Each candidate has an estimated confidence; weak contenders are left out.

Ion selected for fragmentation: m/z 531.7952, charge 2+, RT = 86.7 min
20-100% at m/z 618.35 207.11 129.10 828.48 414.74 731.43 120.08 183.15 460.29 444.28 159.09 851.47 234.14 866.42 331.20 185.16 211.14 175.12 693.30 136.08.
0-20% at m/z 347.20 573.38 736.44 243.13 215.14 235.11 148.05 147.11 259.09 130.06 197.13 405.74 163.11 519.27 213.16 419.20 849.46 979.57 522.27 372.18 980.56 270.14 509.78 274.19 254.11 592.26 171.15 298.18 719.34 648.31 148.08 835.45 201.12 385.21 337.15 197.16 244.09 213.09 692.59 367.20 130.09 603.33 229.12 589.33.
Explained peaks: 147.11: y1; 234.14: y2; 444.28: y4; 618.35: y6; 731.43: y7; 828.48: y8; 414.74: y8++; 235.11: b2; 129.10: y1-H2O; 130.09: y1-NH3; 405.74: y8-H2O++; 207.11: a2; 298.18: int. PLS; 385.21: int. PLSS; 120.08: Imm-F
Top hit: SFPLSSPISK
P(correct): 0.99
Calculated mass: 1061.5757 Da
Precursor error: +0.1 ppm
Bond coverage: 6 of 9
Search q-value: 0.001
Neutral mass: 1061.576 Da

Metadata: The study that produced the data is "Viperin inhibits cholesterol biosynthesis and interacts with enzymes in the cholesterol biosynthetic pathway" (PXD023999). This one is from Homo sapiens. Sample details: strain: HEK293T; material: cells; genotype: 3x-FLAG-viperin overexpression; treatment: anti-FLAG pull-down; extract: anti-FLAG immunoprecipitation. Proteins were proteolysed with trypsin. Spectra from Orbitrap Fusion, fragmentation method HCD.